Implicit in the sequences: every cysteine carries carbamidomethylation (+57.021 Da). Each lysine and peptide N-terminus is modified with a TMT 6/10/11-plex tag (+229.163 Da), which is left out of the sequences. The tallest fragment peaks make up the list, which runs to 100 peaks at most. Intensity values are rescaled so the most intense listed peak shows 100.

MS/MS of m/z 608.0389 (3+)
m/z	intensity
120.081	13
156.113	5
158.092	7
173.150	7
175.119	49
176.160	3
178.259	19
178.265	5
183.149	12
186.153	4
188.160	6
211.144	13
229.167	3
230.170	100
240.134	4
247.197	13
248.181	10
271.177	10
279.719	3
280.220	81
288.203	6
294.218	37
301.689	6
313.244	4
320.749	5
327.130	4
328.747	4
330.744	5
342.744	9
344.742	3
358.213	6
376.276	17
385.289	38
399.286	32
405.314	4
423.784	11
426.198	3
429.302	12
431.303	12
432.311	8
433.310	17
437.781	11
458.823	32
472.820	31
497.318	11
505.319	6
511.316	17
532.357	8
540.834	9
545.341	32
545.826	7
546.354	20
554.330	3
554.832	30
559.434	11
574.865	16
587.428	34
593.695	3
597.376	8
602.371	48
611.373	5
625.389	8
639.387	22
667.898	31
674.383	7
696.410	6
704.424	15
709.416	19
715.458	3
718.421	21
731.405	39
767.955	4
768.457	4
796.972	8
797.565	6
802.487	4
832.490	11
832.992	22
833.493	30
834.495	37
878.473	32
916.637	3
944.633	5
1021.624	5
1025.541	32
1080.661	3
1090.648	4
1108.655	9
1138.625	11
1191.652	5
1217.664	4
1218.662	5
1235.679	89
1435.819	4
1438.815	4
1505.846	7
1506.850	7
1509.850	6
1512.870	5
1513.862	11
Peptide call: KPLFFGEGTVLR 99%
Formula: C81[13C]8H142N18[15N]2O20
Theoretical neutral mass: 1821.0918 Da
Precursor mass error: +1.7 ppm
Matched intensity: 51%
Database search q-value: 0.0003
Precursor neutral mass: 1821.095 Da
Stretches of unproven order: none
Annotated peaks:
m/z 120.081: immonium F
m/z 158.092: y1-NH3
m/z 175.119: y1
m/z 183.149: int(PL-CO)
m/z 211.144: int(PL)
m/z 230.170: whole tag
m/z 271.177: y2-NH3
m/z 288.203: y2
m/z 294.218: b1²⁺
m/z 342.744: b2²⁺
m/z 358.213: int(PLF)
m/z 399.286: b3²⁺
m/z 472.820: b4²⁺
m/z 545.341: y5
m/z 546.354: b5²⁺
m/z 559.434: a1
m/z 574.865: b6²⁺
m/z 587.428: b1
m/z 639.387: b7²⁺
m/z 667.898: b8²⁺
m/z 674.383: y6
m/z 709.416: b9-H2O²⁺
m/z 718.421: b9²⁺
m/z 731.405: y7
m/z 767.955: b10²⁺
m/z 768.457: b10²⁺ isotope
m/z 797.565: b3
m/z 878.473: y8
m/z 916.637: a4
m/z 944.633: b4
m/z 1025.541: y9
m/z 1138.625: y10
m/z 1217.664: y11-H2O
m/z 1218.662: y11-NH3
m/z 1235.679: y11
Further peaks fit a co-eluting peptide: KTWFSIPEK, 3+, precursor 608.37. Ions: y1 376.276, y2 505.319, y3 602.371, y4 715.458, y5 802.487, b4 1021.624, b5 1108.655

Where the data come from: Sample organism: Cricetulus griseus. Experimental condition: tmt channels: CHO-K1-IgG cells, CHL-YN-IgG cells, lung tissue (triplicates); fraction: 23. Peptides were produced with trypsin as the protease. The fragmentation method was HCD, and the measurements were made on Orbitrap Fusion Lumos.